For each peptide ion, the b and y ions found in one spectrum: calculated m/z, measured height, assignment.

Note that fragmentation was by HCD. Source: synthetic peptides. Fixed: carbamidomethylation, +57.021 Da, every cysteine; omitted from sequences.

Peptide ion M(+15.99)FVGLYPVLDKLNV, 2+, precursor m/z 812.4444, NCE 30
232.129 12 y2
295.111 85 b2
394.180 100 b3
451.201 32 b4
473.308 16 y4
564.285 24 b5
588.335 27 y5
701.419 25 y6
727.348 22 b6
897.540 98 y8
1060.604 44 y9
1151.581 17 b10
1230.709 36 y11
1329.778 11 y12

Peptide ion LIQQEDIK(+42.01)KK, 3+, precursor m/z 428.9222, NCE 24
147.113 9 y1
227.175 21 b2
275.208 4 y2
279.702 4 y4^2+
337.216 2 y5^2+
355.234 3 b3
401.737 3 y6^2+
445.313 8 y3
465.766 13 y7^2+
529.796 100 y8^2+
558.397 5 y4
586.338 80 y9^2+
673.424 6 y5
727.362 1 b6
802.467 10 y6
930.525 7 y7

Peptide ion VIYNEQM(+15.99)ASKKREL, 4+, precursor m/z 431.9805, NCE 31
132.102 25 y1
213.160 43 b2
380.737 11 y6^2+
416.256 20 y7^2+
417.246 13 y3
489.774 52 y8^2+
490.266 38 b4
504.921 20 y12^3+
553.803 18 y9^2+
618.324 49 y10^2+
619.309 21 b5
675.346 100 y11^2+
756.877 34 y12^2+
760.468 15 y6
831.505 15 y7

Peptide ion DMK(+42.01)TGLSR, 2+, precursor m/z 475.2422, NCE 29
175.119 8 y1
247.075 9 b2
262.151 8 y2
352.208 21 y6^2+
375.235 4 y3
417.180 26 b3
417.729 4 y7^2+
432.257 41 y4
518.228 1 b4
533.304 100 y5
703.410 56 y6

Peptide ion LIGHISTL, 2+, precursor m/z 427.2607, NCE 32
132.102 100 y1
227.175 12 b2
233.150 39 y2
320.182 6 y3
421.256 91 b4
433.266 4 y4
534.340 19 b5
570.325 9 y5
621.372 28 b6
627.346 57 y6
722.420 19 b7
740.430 27 y7

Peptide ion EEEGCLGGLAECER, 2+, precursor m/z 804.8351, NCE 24
175.119 4 y1
259.092 9 b2
304.162 4 y2
388.135 5 b3
445.157 2 b4
464.192 16 y3
582.760 3 y10^2+
593.235 22 y4
605.187 7 b5
611.271 3 y11^2+
664.272 42 y5
675.792 17 y12^2+
718.271 10 b6
740.314 2 y13^2+
775.293 4 b7
777.356 11 y6
832.314 3 b8
834.377 31 y7
891.399 100 y8
945.398 6 b9
1004.483 34 y9
1016.435 3 b10
1145.478 2 b11
1164.514 7 y10
1221.535 15 y11
1350.578 5 y12

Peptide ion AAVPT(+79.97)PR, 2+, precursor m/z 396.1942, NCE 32
143.081 30 b2
175.119 14 y1
242.150 5 b3
272.172 100 y2
275.623 39 y4^2+
325.157 2 y5^2+
453.186 2 y3
550.238 28 y4
649.307 3 y5

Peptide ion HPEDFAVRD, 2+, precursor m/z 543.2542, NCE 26
134.045 3 y1
235.119 32 b2
290.146 1 y2
364.162 2 b3
460.251 3 y4
474.725 100 y8^2+
476.735 9 b8^2+
479.188 3 b4
607.320 14 y5
697.294 3 b6
722.347 16 y6
851.389 36 y7
948.442 75 y8

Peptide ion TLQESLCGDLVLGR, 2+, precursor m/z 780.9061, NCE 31
175.119 7 y1
215.139 24 b2
232.140 31 y2
343.198 18 b3
345.224 36 y3
444.293 16 y4
445.232 3 y8^2+
472.240 8 b4
501.774 1 y9^2+
557.377 31 y5
559.272 4 b5
672.404 7 y6
673.840 6 y12^2+
729.425 55 y7
889.456 100 y8
1002.540 47 y9
1004.435 1 b9
1089.572 90 y10
1218.615 65 y11
1329.672 13 b12
1346.673 23 y12

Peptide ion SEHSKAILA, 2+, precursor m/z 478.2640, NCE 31
203.139 86 y2
217.082 25 b2
320.656 7 b6^2+
354.141 38 b3
370.227 65 y7^2+
377.198 37 b7^2+
433.740 22 b8^2+
434.748 4 y8^2+
441.173 19 b4
515.355 9 y5
569.268 27 b5
602.387 21 y6
640.305 86 b6
739.446 16 y7
753.389 100 b7
866.473 4 b8

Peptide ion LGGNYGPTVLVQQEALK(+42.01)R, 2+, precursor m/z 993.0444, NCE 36
171.113 15 b2
175.119 28 y1
228.134 10 b3
342.177 11 b4
345.224 13 y2
458.309 12 y3
505.241 4 b5
529.346 29 y4
658.388 17 y5
786.447 20 y6
914.505 44 y7
1013.574 62 y8
1126.658 100 y9
1225.726 21 y10
1326.774 10 y11
1423.827 57 y12
1480.848 58 y13
1643.911 7 y14

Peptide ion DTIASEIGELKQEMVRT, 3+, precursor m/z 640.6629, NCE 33
120.066 2 y1
217.082 35 b2
276.167 6 y2
330.166 14 b3
375.235 3 y3
401.203 12 b4
446.239 4 y7^2+
488.235 2 b5
502.781 5 y8^2+
506.276 8 y4
567.303 2 y9^2+
595.814 21 y10^2+
635.318 9 y5
652.356 27 y11^2+
716.877 12 y12^2+
760.393 67 y13^2+
763.377 23 y6
795.911 100 y14^2+
852.453 26 y15^2+
891.472 14 y7
1004.556 9 y8
1133.598 3 y9
1190.620 16 y10
1303.704 2 y11

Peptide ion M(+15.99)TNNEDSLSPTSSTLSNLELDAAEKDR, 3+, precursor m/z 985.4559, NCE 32
175.119 40 y1
249.090 46 b2
290.146 15 y2
363.133 10 b3
418.241 22 y3
459.238 6 y8^2+
477.176 13 b4
523.759 5 y9^2+
547.283 17 y4
580.301 5 y10^2+
606.219 24 b5
618.321 21 y5
637.323 5 y11^2+
680.839 14 y12^2+
689.358 69 y6
721.246 11 b6
737.381 7 y13^2+
787.905 5 y14^2+
804.385 48 y7
808.278 4 b7
831.421 7 y15^2+
874.937 12 y16^2+
917.469 53 y8
921.362 5 b8
925.461 7 y17^2+
973.987 100 y18^2+
1008.394 11 b9
1017.503 68 y19^2+
1046.511 65 y9
1074.045 10 y20^2+
1117.561 22 y21^2+
1159.595 33 y10
1175.074 23 y22^2+
1239.596 9 y23^2+
1273.638 35 y11
1296.617 9 y24^2+
1353.639 8 y25^2+
1360.670 65 y12
1473.754 26 y13
1574.802 10 y14
1661.834 11 y15
1748.866 7 y16
1946.967 10 y18

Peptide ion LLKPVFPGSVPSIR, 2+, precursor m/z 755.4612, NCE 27
175.119 3 y1
227.175 6 b2
355.270 6 b3
452.323 2 b4
472.288 7 y4
480.269 4 y9^2+
551.392 4 b5
578.330 14 y11^2+
642.377 42 y12^2+
698.460 10 b6
698.919 2 y13^2+
715.410 2 y7
812.462 35 y8
959.531 13 y9
1038.635 2 b10
1058.599 4 y10
1155.652 100 y11
1283.747 2 y12